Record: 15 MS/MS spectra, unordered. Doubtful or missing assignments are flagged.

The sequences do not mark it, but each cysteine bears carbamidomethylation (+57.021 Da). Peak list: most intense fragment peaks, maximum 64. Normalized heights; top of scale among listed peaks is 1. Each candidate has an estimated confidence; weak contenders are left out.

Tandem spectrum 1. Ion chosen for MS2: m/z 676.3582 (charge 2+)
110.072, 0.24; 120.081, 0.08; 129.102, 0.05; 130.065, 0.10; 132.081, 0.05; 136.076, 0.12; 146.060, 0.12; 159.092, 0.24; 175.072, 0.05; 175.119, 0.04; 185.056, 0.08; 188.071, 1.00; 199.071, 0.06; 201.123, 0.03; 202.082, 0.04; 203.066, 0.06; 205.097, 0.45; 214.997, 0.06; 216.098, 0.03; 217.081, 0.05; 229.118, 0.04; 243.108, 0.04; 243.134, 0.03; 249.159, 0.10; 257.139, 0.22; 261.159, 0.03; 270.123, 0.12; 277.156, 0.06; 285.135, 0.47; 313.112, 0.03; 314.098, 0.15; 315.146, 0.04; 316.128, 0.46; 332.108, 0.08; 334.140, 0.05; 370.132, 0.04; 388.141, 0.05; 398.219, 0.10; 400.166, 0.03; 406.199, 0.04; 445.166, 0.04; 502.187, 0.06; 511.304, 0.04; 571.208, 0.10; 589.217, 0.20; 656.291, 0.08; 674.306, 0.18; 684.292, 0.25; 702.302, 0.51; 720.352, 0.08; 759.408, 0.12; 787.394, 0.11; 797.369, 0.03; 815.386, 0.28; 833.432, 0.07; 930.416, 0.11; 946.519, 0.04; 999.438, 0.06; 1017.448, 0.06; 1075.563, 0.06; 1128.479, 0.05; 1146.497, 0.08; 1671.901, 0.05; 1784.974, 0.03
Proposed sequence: YLELISSIEER
Reliability: highly likely
Modifications: none; Bonds covered: 5 of 10; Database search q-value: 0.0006; Species: Mus musculus
Interpreted peaks:
136.08: Imm-Y
175.12: y1+
249.16: a2+
277.16: b2+
406.20: b3+
720.35: y6+
833.43: y7+
946.52: y8+
1075.56: y9+

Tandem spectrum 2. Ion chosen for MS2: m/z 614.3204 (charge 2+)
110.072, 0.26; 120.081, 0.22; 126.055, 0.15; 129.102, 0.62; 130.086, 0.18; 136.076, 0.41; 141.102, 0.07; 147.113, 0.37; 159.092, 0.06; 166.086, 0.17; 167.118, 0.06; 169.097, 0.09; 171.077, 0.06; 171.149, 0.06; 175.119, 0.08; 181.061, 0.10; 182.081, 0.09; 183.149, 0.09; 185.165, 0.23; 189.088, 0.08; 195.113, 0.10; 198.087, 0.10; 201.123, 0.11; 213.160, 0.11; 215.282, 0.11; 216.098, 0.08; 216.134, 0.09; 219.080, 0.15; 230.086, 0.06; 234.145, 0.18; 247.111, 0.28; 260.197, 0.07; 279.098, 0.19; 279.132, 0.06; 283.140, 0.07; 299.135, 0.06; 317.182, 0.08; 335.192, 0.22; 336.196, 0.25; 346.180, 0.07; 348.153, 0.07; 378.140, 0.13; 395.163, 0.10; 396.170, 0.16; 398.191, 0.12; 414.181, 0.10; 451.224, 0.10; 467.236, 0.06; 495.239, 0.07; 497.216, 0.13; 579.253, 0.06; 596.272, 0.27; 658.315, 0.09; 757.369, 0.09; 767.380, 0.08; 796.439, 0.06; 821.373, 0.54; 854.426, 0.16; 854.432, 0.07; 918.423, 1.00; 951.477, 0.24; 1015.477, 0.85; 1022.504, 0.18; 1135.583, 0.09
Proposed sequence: DTSKNQFFLK
Reliability: highly likely
Modifications: none; Bonds covered: 4 of 9; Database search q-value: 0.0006
Interpreted peaks:
120.08: Imm-F
129.10: y1-H2O+
130.09: y1-NH3+
147.11: y1+
189.09: a2+
260.20: y2+
796.44: y6+
821.37: b7+

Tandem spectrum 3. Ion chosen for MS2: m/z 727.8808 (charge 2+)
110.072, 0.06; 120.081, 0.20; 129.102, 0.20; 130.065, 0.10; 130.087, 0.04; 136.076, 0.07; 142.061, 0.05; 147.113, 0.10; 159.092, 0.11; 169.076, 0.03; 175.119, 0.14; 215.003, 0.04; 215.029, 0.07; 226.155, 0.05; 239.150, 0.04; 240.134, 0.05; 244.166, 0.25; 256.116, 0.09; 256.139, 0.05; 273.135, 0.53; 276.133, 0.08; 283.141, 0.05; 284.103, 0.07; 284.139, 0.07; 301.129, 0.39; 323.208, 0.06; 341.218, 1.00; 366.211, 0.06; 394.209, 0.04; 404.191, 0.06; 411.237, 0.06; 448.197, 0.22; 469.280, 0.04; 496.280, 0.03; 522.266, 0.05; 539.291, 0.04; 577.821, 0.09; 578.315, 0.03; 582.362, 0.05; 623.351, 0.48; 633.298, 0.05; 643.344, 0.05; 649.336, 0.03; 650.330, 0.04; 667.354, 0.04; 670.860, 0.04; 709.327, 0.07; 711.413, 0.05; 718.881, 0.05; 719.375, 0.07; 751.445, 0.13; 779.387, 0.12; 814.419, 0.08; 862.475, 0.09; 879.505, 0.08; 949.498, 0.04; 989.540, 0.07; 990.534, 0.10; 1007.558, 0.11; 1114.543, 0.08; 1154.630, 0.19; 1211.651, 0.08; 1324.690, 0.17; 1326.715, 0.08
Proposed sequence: NWFQQKPGQPPK
Reliability: almost certain
Modifications: none; Bonds covered: 10 of 11; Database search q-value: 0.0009
Interpreted peaks:
120.08: Imm-F
129.10: y1-H2O+
130.09: y1-NH3+
147.11: y1+
159.09: Imm-W
226.16: y2-H2O+
244.17: y2+
273.14: a2+
276.13: internal FQ
283.14: internal PGQ
284.10: b2-NH3+
301.13: b2+
323.21: y3-H2O+
341.22: y3+
404.19: internal FQQ
411.24: internal QKPG
448.20: b3+
469.28: y4+
577.82: y10++
623.35: y6+
670.86: y11++
718.88: prec-H2O++
751.45: y7+
862.48: y8-NH3+
879.51: y8+
990.53: y9-NH3+
1007.56: y9+
1114.54: b9+
1154.63: y10+

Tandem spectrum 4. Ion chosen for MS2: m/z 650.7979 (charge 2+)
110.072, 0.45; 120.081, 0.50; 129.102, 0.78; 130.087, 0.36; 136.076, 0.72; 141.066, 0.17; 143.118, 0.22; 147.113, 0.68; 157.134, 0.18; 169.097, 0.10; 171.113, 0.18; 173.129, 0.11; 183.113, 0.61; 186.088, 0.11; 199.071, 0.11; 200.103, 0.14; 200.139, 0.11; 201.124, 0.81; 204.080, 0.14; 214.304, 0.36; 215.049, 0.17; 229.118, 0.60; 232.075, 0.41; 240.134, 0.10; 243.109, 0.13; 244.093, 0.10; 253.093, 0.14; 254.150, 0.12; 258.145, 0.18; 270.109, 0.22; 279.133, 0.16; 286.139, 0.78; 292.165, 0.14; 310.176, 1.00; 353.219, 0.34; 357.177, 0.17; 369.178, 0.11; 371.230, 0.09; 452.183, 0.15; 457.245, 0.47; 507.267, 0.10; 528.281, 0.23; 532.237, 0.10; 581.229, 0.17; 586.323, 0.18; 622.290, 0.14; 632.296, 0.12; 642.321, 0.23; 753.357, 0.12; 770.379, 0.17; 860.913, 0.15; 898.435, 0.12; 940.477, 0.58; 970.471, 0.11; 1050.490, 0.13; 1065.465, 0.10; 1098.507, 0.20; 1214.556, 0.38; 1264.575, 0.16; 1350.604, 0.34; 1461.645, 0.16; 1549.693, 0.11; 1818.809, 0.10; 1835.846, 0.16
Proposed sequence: ACEPGVDYVYK
Reliability: highly likely
Modifications: only the fixed ones; Bonds covered: 4 of 10; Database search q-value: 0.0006
Interpreted peaks:
129.10: y1-H2O+
130.09: y1-NH3+
136.08: Imm-Y
147.11: y1+
204.08: a2+
232.08: b2+
254.15: internal PGV
292.17: y2-H2O+
310.18: y2+
369.18: internal PGVD
532.24: internal PGVDY
940.48: y8+

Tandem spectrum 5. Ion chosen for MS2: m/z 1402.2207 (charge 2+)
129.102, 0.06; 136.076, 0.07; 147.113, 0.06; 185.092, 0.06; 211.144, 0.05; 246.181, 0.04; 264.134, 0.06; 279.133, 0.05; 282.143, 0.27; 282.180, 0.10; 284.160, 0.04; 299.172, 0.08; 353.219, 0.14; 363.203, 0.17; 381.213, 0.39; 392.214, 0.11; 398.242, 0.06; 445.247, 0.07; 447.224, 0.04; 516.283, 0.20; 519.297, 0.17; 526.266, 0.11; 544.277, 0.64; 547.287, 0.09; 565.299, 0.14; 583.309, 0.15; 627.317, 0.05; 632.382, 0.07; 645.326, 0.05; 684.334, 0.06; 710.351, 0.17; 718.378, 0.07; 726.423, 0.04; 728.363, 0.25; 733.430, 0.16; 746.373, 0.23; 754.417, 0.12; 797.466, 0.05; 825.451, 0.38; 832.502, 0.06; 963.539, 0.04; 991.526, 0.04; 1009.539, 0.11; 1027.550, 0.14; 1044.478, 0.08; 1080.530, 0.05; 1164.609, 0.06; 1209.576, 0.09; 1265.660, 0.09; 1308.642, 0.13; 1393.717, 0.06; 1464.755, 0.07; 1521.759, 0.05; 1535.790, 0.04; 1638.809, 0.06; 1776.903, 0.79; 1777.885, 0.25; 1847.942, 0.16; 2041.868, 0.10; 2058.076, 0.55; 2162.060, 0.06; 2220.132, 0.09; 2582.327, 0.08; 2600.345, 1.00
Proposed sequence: SGIQVRLGEDNINVVEGNEQFISASK
Reliability: about even
Interpreted peaks:
129.10: y1-H2O+
147.11: y1+
392.21: y4+
1080.53: y10+
1209.58: y11+
1265.66: b12-NH3+
1308.64: y12+
1521.76: y14+

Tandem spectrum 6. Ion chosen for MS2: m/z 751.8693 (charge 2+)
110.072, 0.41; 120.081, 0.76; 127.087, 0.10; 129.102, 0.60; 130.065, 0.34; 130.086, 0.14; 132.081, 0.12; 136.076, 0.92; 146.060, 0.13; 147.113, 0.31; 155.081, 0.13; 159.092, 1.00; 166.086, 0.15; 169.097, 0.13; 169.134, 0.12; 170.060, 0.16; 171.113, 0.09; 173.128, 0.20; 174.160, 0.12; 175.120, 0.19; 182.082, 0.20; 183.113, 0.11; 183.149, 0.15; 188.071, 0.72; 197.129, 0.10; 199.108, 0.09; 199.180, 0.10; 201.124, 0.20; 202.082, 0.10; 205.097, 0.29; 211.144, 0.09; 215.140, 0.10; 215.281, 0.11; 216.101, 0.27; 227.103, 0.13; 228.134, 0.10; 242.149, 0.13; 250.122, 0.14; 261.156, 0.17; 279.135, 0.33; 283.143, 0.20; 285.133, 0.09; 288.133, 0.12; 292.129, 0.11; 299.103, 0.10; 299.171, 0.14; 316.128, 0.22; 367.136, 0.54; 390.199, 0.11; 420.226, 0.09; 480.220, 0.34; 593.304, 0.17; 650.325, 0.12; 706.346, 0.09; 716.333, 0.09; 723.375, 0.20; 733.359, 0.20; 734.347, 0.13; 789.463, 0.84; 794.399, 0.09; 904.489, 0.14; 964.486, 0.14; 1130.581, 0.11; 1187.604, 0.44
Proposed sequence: WEGPEDPLQYLR
Reliability: highly likely
Modifications: none; Bonds covered: 5 of 11; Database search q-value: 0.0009; Species: Mus musculus
Interpreted peaks:
136.08: Imm-Y
159.09: Imm-W
175.12: y1+
288.13: a2+
316.13: b2+
789.46: y6+
904.49: y7+
1130.58: y9+
1187.60: y10+

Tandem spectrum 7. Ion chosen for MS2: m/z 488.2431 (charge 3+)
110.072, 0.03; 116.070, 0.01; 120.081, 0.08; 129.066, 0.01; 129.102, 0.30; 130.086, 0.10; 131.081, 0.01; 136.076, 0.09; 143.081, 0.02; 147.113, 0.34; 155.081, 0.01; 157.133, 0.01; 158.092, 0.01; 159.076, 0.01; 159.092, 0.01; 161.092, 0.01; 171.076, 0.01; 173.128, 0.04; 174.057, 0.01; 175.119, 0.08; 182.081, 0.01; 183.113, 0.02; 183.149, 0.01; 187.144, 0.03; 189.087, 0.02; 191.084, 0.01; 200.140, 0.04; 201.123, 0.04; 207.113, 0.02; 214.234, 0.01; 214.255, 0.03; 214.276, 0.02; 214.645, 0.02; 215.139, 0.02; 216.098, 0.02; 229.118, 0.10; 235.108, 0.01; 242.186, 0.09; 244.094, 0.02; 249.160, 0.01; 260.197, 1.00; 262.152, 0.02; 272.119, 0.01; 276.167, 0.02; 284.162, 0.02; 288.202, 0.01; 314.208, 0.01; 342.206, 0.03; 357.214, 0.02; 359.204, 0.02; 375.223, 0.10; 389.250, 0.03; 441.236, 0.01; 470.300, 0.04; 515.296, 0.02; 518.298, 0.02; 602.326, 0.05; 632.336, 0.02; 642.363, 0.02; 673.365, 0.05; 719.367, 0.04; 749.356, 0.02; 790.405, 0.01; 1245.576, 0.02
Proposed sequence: ISQNETASNELTR
Reliability: highly likely
Modifications: none; Bonds covered: 8 of 12; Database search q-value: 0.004; Species: Mus musculus
Interpreted peaks:
158.09: y1-NH3+
173.13: a2+
175.12: y1+
183.11: b2-H2O+
201.12: b2+
276.17: y2+
389.25: y3+
518.30: y4+
632.34: y5+
719.37: y6+
790.41: y7+
1245.58: y11-NH3+

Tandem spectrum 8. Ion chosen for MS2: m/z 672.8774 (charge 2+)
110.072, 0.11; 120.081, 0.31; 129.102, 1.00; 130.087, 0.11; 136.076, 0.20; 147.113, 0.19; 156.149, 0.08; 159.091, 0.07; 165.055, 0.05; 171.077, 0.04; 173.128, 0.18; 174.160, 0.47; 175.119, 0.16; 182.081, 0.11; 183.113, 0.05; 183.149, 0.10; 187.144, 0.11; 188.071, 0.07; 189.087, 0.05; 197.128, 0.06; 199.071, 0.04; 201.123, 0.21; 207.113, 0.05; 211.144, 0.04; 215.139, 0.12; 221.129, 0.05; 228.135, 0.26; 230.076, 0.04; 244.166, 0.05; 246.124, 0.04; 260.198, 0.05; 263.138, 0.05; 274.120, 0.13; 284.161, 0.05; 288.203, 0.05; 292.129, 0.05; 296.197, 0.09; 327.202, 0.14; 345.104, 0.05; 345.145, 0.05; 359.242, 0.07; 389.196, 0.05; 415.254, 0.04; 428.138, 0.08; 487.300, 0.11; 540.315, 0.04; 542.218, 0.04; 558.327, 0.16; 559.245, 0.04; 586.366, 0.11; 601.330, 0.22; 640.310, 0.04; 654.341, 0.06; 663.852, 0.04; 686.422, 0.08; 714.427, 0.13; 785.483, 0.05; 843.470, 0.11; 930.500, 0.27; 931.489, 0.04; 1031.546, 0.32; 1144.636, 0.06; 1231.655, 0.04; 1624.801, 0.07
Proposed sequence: LSLTSEQVQALR
Reliability: almost certain
Modifications: none; Bonds covered: 11 of 11; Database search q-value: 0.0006; Species: Mus musculus
Interpreted peaks:
173.13: a2+
175.12: y1+
183.11: b2-H2O+
201.12: b2+
288.20: y2+
296.20: b3-H2O+
359.24: y3+
415.25: b4+
487.30: y4+
586.37: y5+
714.43: y6+
843.47: y7+
930.50: y8+
1031.55: y9+
1144.64: y10+
1231.66: y11+

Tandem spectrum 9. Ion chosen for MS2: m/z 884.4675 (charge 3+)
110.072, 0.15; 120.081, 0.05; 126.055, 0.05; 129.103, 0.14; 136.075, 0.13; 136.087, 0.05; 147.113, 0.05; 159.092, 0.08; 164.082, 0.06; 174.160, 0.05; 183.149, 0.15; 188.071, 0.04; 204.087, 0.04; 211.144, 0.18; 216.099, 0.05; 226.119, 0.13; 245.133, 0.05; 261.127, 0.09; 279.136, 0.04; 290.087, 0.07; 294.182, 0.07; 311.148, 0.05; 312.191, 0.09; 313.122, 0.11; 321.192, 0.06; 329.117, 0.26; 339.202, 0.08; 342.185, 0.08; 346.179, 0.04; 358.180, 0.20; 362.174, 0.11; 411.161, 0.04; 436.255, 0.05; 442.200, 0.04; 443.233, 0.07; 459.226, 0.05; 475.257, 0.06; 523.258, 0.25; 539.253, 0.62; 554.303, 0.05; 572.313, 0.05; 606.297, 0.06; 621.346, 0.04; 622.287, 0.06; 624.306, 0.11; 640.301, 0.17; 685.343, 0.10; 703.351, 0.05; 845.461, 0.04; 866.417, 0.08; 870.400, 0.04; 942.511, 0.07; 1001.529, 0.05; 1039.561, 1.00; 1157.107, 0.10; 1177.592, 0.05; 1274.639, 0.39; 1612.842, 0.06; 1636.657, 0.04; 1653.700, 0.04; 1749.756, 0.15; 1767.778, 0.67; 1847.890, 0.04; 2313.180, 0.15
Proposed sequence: LPQPPALSPTSLHSADPPPVLTMER
Reliability: highly likely
Modifications: none; Bonds covered: 6 of 24; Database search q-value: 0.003; Species: Mus musculus
Interpreted peaks:
110.07: Imm-H
183.15: a2+
211.14: b2+
294.18: internal PPV
321.19: b3-H2O+
339.20: b3+
346.18: internal LTM
411.16: internal HSAD
436.26: b4+
845.46: y7+
942.51: y8+
1039.56: y9+
1157.11: y22++
1612.84: b16+
2313.18: y22+

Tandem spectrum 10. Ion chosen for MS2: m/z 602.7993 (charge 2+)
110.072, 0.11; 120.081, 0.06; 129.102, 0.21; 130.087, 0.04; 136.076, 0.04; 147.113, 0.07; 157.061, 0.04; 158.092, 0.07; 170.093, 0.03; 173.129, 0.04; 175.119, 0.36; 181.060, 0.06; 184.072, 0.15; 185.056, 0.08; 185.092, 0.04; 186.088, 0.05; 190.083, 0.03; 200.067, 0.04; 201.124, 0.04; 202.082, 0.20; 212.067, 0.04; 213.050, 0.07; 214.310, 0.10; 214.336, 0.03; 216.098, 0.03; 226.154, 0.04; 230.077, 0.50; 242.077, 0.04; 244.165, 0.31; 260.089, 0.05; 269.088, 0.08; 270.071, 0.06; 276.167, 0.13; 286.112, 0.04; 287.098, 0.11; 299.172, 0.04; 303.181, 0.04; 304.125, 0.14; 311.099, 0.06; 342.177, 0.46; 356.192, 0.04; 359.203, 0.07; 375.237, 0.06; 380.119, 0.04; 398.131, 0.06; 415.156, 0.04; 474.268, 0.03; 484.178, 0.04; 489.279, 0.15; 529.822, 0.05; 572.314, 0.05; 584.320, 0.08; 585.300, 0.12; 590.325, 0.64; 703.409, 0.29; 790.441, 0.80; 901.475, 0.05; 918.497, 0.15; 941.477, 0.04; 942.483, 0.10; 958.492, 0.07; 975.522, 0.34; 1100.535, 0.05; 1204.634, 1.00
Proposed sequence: NDGQSITNVTR
Reliability: almost certain
Modifications: none; Bonds covered: 9 of 10; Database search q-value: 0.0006; Species: Mus musculus
Interpreted peaks:
158.09: y1-NH3+
173.13: internal SI-CO
175.12: y1+
186.09: internal GQ
201.12: internal SI
202.08: a2+
212.07: b2-H2O+
213.05: b2-NH3+
216.10: internal QS
230.08: b2+
269.09: b3-H2O+
270.07: b3-NH3+
276.17: y2+
287.10: b3+
375.24: y3+
398.13: b4-NH3+
415.16: b4+
484.18: b5-H2O+
489.28: y4+
572.31: y5-H2O+
590.33: y5+
703.41: y6+
790.44: y7+
901.48: y8-NH3+
918.50: y8+
958.49: y9-NH3+
975.52: y9+

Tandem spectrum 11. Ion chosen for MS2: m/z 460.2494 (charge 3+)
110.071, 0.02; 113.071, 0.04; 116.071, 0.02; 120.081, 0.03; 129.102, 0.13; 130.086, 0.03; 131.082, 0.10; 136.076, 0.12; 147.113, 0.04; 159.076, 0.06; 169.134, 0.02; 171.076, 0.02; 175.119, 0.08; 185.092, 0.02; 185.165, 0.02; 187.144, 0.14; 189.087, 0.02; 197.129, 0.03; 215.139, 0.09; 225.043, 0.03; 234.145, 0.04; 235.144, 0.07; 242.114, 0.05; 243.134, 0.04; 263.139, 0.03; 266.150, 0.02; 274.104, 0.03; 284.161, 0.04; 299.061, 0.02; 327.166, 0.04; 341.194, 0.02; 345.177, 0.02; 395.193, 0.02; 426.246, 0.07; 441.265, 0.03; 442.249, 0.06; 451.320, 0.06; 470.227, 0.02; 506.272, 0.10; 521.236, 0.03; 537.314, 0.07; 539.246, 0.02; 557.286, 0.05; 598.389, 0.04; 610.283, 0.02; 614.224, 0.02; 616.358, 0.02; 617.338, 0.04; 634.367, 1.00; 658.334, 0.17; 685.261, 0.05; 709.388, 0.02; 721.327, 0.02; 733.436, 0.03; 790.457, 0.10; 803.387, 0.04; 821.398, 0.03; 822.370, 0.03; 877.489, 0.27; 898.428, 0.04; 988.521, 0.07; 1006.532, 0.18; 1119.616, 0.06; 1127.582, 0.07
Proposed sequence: ASTLESGVPSRFK
Reliability: almost certain
Modifications: none; Bonds covered: 9 of 12; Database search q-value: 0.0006
Interpreted peaks:
120.08: Imm-F
129.10: y1-H2O+
130.09: y1-NH3+
131.08: a2+
147.11: y1+
159.08: b2+
169.13: internal VP-CO
171.08: internal ST-H2O
185.09: internal PS
187.14: internal TL-CO
189.09: internal ST
197.13: internal VP
215.14: internal TL
242.11: b3-H2O+
243.13: internal LE
266.15: internal VPS-H2O
274.10: internal ESG
284.16: internal VPS
341.19: internal PSR
537.31: y4+
616.36: y5-H2O+
617.34: y5-NH3+
634.37: y5+
733.44: y6+
790.46: y7+
877.49: y8+
988.52: y9-H2O+
1006.53: y9+
1119.62: y10+

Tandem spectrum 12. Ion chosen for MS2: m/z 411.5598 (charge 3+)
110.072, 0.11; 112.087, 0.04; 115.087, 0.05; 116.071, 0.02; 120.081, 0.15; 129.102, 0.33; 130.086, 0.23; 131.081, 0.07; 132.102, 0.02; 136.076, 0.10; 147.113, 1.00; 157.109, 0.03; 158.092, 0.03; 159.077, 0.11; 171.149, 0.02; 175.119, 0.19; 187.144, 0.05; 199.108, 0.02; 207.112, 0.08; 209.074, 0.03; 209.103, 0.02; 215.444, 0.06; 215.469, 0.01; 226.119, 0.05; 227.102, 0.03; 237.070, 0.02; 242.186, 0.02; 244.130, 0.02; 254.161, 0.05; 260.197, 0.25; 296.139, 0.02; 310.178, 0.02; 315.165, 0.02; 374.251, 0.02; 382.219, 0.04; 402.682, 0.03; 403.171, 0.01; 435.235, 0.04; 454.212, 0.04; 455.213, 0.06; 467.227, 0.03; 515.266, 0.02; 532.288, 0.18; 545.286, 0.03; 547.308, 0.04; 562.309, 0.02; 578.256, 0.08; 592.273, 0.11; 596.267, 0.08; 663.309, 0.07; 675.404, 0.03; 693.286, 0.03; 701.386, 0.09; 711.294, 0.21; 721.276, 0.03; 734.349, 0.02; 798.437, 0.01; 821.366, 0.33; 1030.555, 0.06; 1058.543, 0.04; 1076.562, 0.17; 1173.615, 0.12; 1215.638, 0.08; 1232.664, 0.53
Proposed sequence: RPQYRPPYR
Reliability: almost certain
Modifications: none; Bonds covered: 7 of 8; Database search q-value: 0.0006; Species: Mus musculus
Interpreted peaks:
112.09: Imm-R-NH3
136.08: Imm-Y
157.11: y1-H2O+
158.09: y1-NH3+
175.12: y1+
254.16: b2+
382.22: b3+
435.24: y3+
515.27: y4-NH3+
532.29: y4+
545.29: b4+
701.39: b5+
798.44: b6+
1076.56: y8+
1232.66: prec+

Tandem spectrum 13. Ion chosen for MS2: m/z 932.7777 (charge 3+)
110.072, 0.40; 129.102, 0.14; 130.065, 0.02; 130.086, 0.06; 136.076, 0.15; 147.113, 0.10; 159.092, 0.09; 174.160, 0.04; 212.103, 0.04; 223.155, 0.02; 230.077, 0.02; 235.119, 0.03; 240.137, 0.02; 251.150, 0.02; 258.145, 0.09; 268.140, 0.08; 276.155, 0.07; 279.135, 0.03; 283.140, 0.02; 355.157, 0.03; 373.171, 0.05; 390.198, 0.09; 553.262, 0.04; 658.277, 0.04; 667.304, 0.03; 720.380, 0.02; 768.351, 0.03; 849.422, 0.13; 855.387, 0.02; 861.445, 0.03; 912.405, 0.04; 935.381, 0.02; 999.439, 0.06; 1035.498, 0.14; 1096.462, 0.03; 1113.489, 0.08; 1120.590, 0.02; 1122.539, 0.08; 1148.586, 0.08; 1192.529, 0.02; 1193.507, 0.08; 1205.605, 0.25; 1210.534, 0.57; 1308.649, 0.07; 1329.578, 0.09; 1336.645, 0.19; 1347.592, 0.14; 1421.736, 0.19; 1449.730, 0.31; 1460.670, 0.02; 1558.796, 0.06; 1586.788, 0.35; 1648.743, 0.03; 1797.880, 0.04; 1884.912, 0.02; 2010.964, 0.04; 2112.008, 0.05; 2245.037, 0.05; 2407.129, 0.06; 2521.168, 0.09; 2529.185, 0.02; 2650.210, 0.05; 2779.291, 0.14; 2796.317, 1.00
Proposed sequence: (pyro)-QRPGQGLEWIGMIHPNSGSTNYNEK
Reliability: almost certain
Modifications: cyclisation to pyroglutamate on the N-terminus; Bonds covered: 19 of 24; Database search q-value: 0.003
Interpreted peaks:
110.07: Imm-H
129.10: y1-H2O+
130.09: y1-NH3+
136.08: Imm-Y
147.11: y1+
159.09: Imm-W
212.10: internal PN
223.16: internal IH-CO
235.12: internal HP
251.15: internal IH
258.15: y2-H2O+
268.14: b2+
276.16: y2+
283.14: internal PGQ
373.17: y3-NH3+
390.20: y3+
553.26: y4+
667.30: y5+
720.38: b7+
768.35: y6+
849.42: b8+
855.39: y7+
912.41: y8+
999.44: y9+
1035.50: b9+
1096.46: y10-NH3+
1113.49: y10+
1120.59: a10+
1122.54: b21++
1148.59: b10+
1192.53: y11-H2O+
1193.51: y11-NH3+
1205.61: b11+
1210.53: y11+
1308.65: a12+
1329.58: y12-H2O+
1336.65: b12+
1347.59: y12+
1421.74: a13+
1449.73: b13+
1460.67: y13+
1558.80: a14+
1586.79: b14+
1648.74: y15+
1797.88: b16+
1884.91: b17+
2010.96: b19-H2O+
2112.01: b20-H2O+
2407.13: b22+
2521.17: b23+
2529.19: y23+
2650.21: b24+
2796.32: prec+

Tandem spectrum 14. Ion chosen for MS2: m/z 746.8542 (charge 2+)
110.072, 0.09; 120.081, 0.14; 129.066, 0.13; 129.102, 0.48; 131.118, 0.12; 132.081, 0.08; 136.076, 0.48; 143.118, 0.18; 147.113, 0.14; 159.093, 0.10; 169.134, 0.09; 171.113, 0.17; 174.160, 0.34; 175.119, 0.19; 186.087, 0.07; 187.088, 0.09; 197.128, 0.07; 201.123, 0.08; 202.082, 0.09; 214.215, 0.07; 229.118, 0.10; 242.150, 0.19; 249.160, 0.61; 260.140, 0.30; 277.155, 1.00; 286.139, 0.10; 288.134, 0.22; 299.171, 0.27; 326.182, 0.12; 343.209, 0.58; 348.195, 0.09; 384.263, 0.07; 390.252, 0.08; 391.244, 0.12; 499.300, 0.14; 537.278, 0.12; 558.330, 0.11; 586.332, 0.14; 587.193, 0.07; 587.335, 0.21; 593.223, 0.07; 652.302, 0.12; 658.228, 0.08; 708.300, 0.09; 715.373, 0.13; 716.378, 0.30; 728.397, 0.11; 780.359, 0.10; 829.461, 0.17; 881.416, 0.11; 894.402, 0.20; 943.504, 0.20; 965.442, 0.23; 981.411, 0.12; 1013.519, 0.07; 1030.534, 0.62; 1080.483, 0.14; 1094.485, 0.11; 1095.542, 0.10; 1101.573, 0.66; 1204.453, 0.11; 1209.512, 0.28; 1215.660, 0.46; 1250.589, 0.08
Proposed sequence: GLIDEANQDFTNR
Reliability: highly likely
Modifications: none; Bonds covered: 9 of 12; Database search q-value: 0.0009; Species: Mus musculus
Interpreted peaks:
120.08: Imm-F
143.12: a2+
171.11: b2+
175.12: y1+
537.28: y4+
652.30: y5+
780.36: y6+
894.40: y7+
965.44: y8+
1094.49: y9+
1209.51: y10+

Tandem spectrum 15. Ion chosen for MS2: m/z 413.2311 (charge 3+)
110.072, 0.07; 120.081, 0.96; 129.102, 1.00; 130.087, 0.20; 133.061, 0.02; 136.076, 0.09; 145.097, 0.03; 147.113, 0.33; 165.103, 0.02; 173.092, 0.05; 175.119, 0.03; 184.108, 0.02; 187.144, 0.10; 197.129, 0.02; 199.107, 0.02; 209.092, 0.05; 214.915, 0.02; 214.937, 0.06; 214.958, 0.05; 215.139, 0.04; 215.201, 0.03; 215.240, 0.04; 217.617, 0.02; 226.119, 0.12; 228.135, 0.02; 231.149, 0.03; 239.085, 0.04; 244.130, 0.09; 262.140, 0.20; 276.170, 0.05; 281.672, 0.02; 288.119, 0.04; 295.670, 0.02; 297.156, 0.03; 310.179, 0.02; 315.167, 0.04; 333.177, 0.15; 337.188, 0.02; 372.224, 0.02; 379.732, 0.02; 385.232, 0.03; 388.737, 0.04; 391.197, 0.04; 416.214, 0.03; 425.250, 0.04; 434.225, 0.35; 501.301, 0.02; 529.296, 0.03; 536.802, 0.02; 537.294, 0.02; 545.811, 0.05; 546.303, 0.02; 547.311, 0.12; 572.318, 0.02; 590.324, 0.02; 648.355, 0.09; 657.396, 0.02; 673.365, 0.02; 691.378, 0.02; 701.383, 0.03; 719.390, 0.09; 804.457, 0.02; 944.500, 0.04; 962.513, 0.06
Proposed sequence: FKDKATLTADK
Reliability: almost certain
Modifications: none; Bonds covered: 10 of 10; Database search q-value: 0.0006
Interpreted peaks:
120.08: Imm-F
129.10: y1-H2O+
130.09: y1-NH3+
145.10: internal AT-CO
147.11: y1+
173.09: internal AT
187.14: internal TL-CO
197.13: internal TL-H2O
215.14: internal TL
217.62: y4++
244.13: y2-H2O+
262.14: y2+
276.17: b2+
288.12: internal TAD
295.67: b5++
315.17: y3-H2O+
333.18: y3+
337.19: b6-H2O++
372.22: internal KDK
391.20: b3+
416.21: y4-H2O+
434.23: y4+
529.30: y5-H2O+
536.80: y10-H2O++
537.29: b10-H2O++
545.81: y10++
547.31: y5+
572.32: b5-H2O+
590.32: b5+
648.36: y6+
673.37: b6-H2O+
691.38: b6+
701.38: y7-H2O+
719.39: y7+
804.46: b7+
944.50: y9-H2O+
962.51: y9+

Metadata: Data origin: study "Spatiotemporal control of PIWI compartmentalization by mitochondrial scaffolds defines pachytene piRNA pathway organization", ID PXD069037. Species sampled: Mus musculus. The study asks how the mitochondrial scaffold protein ASZ1 organises pachytene piRNA biogenesis. ASZ1 was immunoprecipitated from adult wild-type mouse testes, with rabbit IgG as the control, and co-purifying proteins were identified by mass spectrometry. The protein sample was treated with trypsin for digestion. Analysis was carried out on Q Exactive. The software merged each recognised isotope cluster into one peak at charge 1.